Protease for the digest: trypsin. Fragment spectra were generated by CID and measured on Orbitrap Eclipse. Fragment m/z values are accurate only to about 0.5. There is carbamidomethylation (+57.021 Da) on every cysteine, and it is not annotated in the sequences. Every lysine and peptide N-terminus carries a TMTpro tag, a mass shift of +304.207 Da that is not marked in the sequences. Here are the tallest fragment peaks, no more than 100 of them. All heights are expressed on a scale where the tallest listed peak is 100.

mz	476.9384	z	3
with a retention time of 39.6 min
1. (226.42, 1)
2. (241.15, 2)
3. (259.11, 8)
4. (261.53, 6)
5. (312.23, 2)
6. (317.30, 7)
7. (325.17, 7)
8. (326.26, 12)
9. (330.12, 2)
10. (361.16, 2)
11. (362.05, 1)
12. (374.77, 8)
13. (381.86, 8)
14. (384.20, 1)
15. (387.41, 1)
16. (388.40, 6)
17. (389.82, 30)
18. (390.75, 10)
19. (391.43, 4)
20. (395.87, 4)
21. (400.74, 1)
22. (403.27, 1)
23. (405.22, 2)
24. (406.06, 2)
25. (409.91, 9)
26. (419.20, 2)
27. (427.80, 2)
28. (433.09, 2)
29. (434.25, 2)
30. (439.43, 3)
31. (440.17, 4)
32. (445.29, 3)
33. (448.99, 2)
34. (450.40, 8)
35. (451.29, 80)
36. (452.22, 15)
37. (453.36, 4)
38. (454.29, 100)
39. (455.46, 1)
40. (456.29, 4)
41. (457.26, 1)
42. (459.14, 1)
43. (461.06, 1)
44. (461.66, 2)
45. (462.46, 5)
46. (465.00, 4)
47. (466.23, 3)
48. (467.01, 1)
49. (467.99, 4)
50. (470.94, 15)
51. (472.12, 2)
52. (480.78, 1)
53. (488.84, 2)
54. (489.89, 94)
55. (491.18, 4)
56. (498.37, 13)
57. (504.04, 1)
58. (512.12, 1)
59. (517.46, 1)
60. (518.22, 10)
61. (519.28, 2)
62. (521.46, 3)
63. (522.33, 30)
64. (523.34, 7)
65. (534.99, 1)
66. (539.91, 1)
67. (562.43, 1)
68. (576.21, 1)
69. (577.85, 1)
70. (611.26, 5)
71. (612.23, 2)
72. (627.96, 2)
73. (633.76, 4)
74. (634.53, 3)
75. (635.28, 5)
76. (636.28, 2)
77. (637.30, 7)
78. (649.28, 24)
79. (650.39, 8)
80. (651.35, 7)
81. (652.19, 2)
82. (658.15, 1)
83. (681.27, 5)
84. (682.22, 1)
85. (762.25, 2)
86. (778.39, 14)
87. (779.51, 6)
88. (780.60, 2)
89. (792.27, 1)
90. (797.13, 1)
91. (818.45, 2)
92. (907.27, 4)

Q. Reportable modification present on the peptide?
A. No, nothing to report.

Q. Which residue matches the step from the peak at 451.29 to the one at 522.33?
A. The spacing of 71.04 matches alanine (A), whose residue mass is 71.04.

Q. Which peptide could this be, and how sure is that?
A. NVMEEAK (99%)

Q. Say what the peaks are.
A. y1 +K (451.29); y2 +A (522.33); y3++ +E (326.26); y5++ +ME (456.29); b2 +NV (518.22); b3 +M (649.28); b4 +E (778.39); b4++ (389.82); b5++ +E (454.29); b6++ +A (489.89); y4-H2O++ (381.86); precursor-H2O+++ (470.94); y1 isotope (452.22); b2 isotope (519.28); y2 isotope (523.34); b3 isotope (650.39); b4 isotope (779.51)

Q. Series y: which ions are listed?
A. y1, y2, y3 and y5.